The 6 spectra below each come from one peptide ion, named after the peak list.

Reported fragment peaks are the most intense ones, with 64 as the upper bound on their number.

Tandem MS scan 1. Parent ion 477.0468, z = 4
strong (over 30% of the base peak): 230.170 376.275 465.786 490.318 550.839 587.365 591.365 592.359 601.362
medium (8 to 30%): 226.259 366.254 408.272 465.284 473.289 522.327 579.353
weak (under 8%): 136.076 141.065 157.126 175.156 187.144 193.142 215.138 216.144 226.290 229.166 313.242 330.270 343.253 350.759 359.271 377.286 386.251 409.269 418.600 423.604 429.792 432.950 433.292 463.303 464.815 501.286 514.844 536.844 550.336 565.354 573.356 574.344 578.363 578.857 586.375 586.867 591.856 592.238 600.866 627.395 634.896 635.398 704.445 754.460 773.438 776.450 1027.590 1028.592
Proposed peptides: {"[+229.1629]-LK[+229.1629]DDLGTITNK[+229.1629]": "99%"}
Monoisotopic mass: 1904.1551 Da
Precursor error: +1.6 ppm
Intensity explained: 67%
Measured neutral mass: 1904.158 Da
Fragment ions:
mz,ion
376.275,y1 +K[+229.1629]
490.318,y2 +N
591.365,y3 +T
704.445,y4 +I
343.253,b1 +[+229.1629]-L
350.759,b2 2+ +K[+229.1629]
408.272,b3 2+ +D
465.786,b4 2+ +D
522.327,b5 2+ +L
550.839,b6 2+ +G
601.362,b7 2+ +T
473.289,y2-NH3
573.356,y3-H2O
574.344,y3-NH3
592.359,b7-H2O 2+
187.144,internal TI-CO
215.138,internal TI
230.170,intact tag

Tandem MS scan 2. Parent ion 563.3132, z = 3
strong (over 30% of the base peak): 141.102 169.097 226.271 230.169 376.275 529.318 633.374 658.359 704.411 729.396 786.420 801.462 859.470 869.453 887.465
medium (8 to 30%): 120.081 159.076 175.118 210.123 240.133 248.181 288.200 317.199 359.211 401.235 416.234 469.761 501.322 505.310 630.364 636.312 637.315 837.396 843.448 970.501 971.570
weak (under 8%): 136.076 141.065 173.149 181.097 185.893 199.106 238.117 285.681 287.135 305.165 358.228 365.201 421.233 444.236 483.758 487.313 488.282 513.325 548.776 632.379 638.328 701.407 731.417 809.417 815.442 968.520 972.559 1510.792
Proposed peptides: {"[+229.1629]-EGLEAGTPAAGEK[+229.1629]": "99%"}
Monoisotopic mass: 1686.9194 Da
Precursor error: -1.0 ppm
Intensity explained: 73%
Measured neutral mass: 1686.918 Da
Fragment ions:
mz,ion
376.275,y1 +K[+229.1629]
633.374,y4 +AGE
704.411,y5 +A
801.462,y6 +P
401.235,y6 2+
359.211,b1 +[+229.1629]-E
416.234,b2 +G
529.318,b3 +L
658.359,b4 +E
729.396,b5 +A
786.420,b6 +G
887.465,b7 +T
869.453,b7-H2O
501.322,a3
630.364,a4
859.470,a7
141.065,internal GT-H2O
141.102,internal PA-CO
159.076,internal GT
169.097,internal PA
181.097,internal TP-H2O
199.106,internal TP
240.133,internal PAA
230.169,intact tag

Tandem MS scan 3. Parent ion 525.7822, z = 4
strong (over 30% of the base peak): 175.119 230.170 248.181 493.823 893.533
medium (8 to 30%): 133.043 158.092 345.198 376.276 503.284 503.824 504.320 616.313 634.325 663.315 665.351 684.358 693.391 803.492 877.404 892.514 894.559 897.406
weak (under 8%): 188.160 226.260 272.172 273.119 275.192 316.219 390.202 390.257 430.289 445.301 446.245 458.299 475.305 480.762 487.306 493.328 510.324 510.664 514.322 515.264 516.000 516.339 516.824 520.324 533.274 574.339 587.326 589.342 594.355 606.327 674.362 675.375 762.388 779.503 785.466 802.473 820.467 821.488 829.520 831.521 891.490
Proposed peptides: {"[+229.1629]-DTSTVSK[+229.1629]EEC[+57.0215]EK[+229.1629]": "90%"}
Monoisotopic mass: 2099.1025 Da
Precursor error: -1.3 ppm
Intensity explained: 25%
Measured neutral mass: 2099.100 Da
Fragment ions:
mz,ion
376.276,y1 +K[+229.1629]
665.351,y3 +C[+57.0215]E
684.358,y7 2+
345.198,b1 +[+229.1629]-D
446.245,b2 +T
533.274,b3 +S
634.325,b4 +T
589.342,b7 2+ +VSK[+229.1629]
487.306,y2-H2O
515.264,b3-H2O
616.313,b4-H2O
606.327,a4
133.043,imm(C(cam))
230.170,intact tag

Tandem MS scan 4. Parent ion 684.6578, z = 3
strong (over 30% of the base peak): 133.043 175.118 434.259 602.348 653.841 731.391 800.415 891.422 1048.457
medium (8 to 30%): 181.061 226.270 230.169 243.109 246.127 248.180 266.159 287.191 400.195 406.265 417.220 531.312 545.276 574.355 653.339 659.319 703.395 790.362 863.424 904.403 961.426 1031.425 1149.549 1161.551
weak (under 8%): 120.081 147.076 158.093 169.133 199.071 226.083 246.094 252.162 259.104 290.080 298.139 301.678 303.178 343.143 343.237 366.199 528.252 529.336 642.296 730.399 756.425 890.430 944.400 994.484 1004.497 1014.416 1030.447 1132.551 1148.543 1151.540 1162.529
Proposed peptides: {"[+229.1629]-GFPAEC[+57.0215]ISGNMNQNQR": "99%"}
Monoisotopic mass: 2050.9516 Da
Precursor error: -0.0 ppm
Intensity explained: 73%
Measured neutral mass: 2050.952 Da
Fragment ions:
mz,ion
175.118,y1 +R
303.178,y2 +Q
417.220,y3 +N
545.276,y4 +Q
659.319,y5 +N
790.362,y6 +M
904.403,y7 +N
961.426,y8 +G
1048.457,y9 +S
287.191,b1 +[+229.1629]-G
434.259,b2 +F
531.312,b3 +P
602.348,b4 +A
731.391,b5 +E
891.422,b6 +C[+57.0215]
1004.497,b7 +I
158.093,y1-NH3
400.195,y3-NH3
528.252,y4-NH3
642.296,y5-NH3
944.400,y8-NH3
1030.447,y9-H2O
1031.425,y9-NH3
406.265,a2
574.355,a4
703.395,a5
863.424,a6
243.109,internal NQ
259.104,internal SGN
290.080,internal EC[+57.0215]
298.139,internal PAE
120.081,imm(F)
133.043,imm(C(cam))
230.169,intact tag

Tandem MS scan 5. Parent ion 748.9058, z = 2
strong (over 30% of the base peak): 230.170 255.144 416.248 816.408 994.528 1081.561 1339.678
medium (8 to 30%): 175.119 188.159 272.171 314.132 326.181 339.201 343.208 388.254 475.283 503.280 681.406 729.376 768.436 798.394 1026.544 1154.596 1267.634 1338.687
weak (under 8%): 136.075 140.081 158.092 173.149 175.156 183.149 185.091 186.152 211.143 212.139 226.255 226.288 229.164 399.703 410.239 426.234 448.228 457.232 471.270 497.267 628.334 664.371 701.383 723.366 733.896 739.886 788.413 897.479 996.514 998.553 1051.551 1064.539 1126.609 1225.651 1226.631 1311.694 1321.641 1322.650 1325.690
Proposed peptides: {"[+229.1629]-WSPESPLQAPR": "99%"}
Monoisotopic mass: 1495.7986 Da
Precursor error: -1.0 ppm
Intensity explained: 75%
Measured neutral mass: 1495.797 Da
Fragment ions:
mz,ion
175.119,y1 +R
272.171,y2 +P
343.208,y3 +A
471.270,y4 +Q
681.406,y6 +PL
768.436,y7 +S
897.479,y8 +E
994.528,y9 +P
1081.561,y10 +S
416.248,b1 +[+229.1629]-W
503.280,b2 +S
729.376,b4 +PE
816.408,b5 +S
1026.544,b7 +PL
1154.596,b8 +Q
1225.651,b9 +A
158.092,y1-NH3
255.144,y2-NH3
326.181,y3-NH3
664.371,y6-NH3
1064.539,y10-NH3
798.394,b5-H2O
388.254,a1
475.283,a2
701.383,a4
788.413,a5
998.553,a7
1126.609,a8
183.149,internal PL-CO
185.091,internal SP
211.143,internal PL
314.132,internal SPE
339.201,internal PLQ
410.239,internal PLQA
426.234,internal SPLQ
230.170,intact tag

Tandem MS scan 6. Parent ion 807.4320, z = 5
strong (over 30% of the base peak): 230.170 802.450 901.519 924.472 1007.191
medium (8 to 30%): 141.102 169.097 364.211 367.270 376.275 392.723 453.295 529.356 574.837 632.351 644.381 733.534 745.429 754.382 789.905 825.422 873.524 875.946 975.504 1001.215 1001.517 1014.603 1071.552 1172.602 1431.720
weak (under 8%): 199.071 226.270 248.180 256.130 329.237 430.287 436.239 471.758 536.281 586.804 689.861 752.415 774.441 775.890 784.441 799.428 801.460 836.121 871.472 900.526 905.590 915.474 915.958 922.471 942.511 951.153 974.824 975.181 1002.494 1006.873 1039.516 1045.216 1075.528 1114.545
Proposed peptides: {"[+229.1629]-VTVDTGVIPASEEK[+229.1629]AETPTAAEDDNEGDK[+229.1629]K[+229.1629]": "99%"}
Monoisotopic mass: 4032.1198 Da
Precursor error: +0.9 ppm
Intensity explained: 75%
Measured neutral mass: 4032.124 Da
Fragment ions:
mz,ion
376.275,y1 +K[+229.1629]
733.534,y2 +K[+229.1629]
367.270,y2 2+
905.590,y4 +GD
453.295,y4 2+
574.837,y6 2+ +NE
632.351,y7 2+ +D
689.861,y8 2+ +D
754.382,y9 2+ +E
789.905,y10 2+ +A
825.422,y11 2+ +A
875.946,y12 2+ +T
924.472,y13 2+ +P
1039.516,y15 2+ +ET
951.153,y20 3+
974.824,y21 3+ +A
1007.191,y22 3+ +P
329.237,b1 +[+229.1629]-V
430.287,b2 +T
529.356,b3 +V
644.381,b4 +D
745.429,b5 +T
802.450,b6 +G
901.519,b7 +V
1014.603,b8 +I
915.474,y13-H2O 2+
915.958,y13-NH3 2+
784.441,b6-H2O
873.524,a7
141.102,internal PA-CO
169.097,internal PA
256.130,internal PAS
871.472,internal PASEEK[+229.1629]
230.170,intact tag

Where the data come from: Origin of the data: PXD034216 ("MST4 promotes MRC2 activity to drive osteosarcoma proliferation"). Source species: Homo sapiens. Conditions of this sample: strain: SaOS-2; material: osteosarcoma cells; tmt mix: MST4 overexpression and empty vector control, three replicates each. The enzyme used for digestion was trypsin. MS instrument: Orbitrap Fusion | fragmentation: HCD.